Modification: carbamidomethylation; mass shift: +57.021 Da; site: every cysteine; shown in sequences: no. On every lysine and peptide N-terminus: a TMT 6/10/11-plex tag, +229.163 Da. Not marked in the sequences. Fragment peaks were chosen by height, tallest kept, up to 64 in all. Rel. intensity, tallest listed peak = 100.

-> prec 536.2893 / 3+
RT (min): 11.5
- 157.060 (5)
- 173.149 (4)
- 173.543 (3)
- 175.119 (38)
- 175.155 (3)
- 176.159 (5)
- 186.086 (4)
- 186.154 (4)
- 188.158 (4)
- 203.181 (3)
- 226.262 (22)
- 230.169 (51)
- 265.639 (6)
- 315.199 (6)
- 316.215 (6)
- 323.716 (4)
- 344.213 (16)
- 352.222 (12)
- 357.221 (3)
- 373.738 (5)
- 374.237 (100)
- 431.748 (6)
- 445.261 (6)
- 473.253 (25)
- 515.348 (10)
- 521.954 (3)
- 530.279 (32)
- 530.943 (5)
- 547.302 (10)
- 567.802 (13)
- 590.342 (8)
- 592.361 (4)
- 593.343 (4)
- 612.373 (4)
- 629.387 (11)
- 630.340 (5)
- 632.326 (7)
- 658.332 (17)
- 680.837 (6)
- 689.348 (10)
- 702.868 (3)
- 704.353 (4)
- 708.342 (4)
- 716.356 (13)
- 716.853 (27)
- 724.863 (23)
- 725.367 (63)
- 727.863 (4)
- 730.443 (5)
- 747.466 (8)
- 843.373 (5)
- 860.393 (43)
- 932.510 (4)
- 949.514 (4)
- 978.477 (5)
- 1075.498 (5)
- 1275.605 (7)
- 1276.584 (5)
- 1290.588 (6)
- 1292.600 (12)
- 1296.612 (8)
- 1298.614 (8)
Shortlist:
1. NEGQSDTNKR | 0.99
PTMs: only the fixed ones
Formula: C59[13C]8H113N19[15N]2O24
Theoretical neutral mass: 1605.8476 Da
Precursor mass error: -1.0 ppm
Intensity explained: 57%
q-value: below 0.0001
Protein: Probable helicase senataxin (SETX, Q7Z333)
Position in protein: 1182-1191
Protein's organism: Homo sapiens
Precursor neutral mass: 1605.846 Da
Stretches of unproven order: none
Explained peaks: y1 at 175.119; internal-GQ at 186.086; tag ion at 230.169; y3-NH3²⁺ at 315.199; a1 at 316.215; y3²⁺ at 323.716; b1 at 344.213; y4²⁺ at 374.237; y5²⁺ at 431.748; a2 at 445.261; b2 at 473.253; y2-NH3 at 515.348; b3 at 530.279; y8²⁺ at 567.802; y3-NH3 at 629.387; a4 at 630.340; y9²⁺ at 632.326; b4 at 658.332; y4-NH3 at 730.443; y4 at 747.466; b6-NH3 at 843.373; b6 at 860.393; y6-NH3 at 932.510; y6 at 949.514; b8 at 1075.498

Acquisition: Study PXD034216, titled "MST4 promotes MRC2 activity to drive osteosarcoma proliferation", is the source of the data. The sample derives from Homo sapiens. Experimental condition: strain: SaOS-2; material: osteosarcoma cells; tmt mix: MST4 overexpression and empty vector control, three replicates each. Cleaved with trypsin. Instrument and fragmentation method: Orbitrap Fusion, HCD.